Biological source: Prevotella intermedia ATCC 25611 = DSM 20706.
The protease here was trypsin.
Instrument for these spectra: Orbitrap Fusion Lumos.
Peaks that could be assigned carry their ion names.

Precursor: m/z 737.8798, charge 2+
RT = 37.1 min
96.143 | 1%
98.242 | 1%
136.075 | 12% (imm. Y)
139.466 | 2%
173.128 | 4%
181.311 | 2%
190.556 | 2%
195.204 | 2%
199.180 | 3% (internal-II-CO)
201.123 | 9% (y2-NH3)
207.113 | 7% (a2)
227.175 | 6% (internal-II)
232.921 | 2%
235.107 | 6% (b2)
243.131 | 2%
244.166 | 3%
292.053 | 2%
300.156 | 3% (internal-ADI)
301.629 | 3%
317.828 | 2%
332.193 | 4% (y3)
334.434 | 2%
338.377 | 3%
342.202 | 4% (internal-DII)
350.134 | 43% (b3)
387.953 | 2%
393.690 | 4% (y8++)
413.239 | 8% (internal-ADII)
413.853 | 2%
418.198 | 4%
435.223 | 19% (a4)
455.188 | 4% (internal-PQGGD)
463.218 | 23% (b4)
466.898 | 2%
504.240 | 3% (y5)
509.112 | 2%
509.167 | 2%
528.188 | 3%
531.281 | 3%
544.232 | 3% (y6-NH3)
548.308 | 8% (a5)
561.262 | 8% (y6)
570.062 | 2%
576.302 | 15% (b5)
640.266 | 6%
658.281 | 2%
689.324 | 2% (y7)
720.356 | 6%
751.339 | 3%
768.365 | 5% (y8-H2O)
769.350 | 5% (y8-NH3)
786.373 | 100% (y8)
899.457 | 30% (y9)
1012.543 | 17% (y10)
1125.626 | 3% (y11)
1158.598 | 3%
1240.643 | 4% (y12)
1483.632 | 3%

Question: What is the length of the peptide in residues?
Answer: It contains 14 residues.

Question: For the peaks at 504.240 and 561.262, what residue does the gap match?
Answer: Taking the difference yields 57.022, in agreement with glycine (G), residue mass 57.021.

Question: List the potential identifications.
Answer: {"YADIIIPQGGDNAK": "99%"}

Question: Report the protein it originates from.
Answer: Uridine kinase (udk, A0A2G9IEV2), residues 179 to 192.

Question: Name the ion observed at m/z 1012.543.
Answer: You are looking at y10 at m/z 1012.543, which corresponds to the last 10 residues (IIPQGGDNAK), charge 1+.

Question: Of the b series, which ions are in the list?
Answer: b2, b3, b4 and b5.